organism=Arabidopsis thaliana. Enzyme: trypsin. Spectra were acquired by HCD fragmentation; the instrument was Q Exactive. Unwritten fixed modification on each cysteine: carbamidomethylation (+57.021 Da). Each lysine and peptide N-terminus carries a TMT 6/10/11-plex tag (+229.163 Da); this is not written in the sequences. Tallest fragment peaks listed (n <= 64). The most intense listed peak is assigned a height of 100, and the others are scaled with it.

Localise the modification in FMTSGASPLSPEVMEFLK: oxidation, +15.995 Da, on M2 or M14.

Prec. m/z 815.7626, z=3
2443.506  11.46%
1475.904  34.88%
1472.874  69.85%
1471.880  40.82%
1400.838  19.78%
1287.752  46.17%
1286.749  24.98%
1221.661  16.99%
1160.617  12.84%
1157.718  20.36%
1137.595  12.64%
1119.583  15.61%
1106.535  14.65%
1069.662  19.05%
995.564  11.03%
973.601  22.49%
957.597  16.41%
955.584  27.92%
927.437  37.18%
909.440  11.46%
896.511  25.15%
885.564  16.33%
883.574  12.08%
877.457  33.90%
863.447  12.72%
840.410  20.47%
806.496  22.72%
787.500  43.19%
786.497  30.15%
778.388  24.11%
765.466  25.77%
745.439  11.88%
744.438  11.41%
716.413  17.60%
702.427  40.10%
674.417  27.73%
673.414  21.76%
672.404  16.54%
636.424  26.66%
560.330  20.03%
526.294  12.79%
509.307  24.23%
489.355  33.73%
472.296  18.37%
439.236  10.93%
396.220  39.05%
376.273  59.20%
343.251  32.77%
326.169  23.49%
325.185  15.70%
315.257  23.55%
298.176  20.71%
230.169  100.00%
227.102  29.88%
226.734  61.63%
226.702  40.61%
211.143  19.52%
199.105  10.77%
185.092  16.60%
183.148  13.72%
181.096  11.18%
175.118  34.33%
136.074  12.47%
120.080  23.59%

b6 at 840.410, y5 at 896.511 and b7 at 927.437 can be matched with the modification on M2, but not with it on M14. The residue carrying it is M2: FM[Oxidation]TSGASPLSPEVMEFLK.

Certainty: 0.99
Peaks accounted for: intact tag (230.169) | y1 (376.273) | b7 (927.437) | y2 (489.355) | y3 (636.424) | y4 (765.466) | y5 (896.511) | immonium F (120.080) | b6 (840.410) | y8 (1221.661) | b9-H2O (1119.583) | b10-CH4SO (1160.617) | b7-CH4SO (863.447) | b9 (1137.595) | b7-H2O (909.440) | y6 (995.564)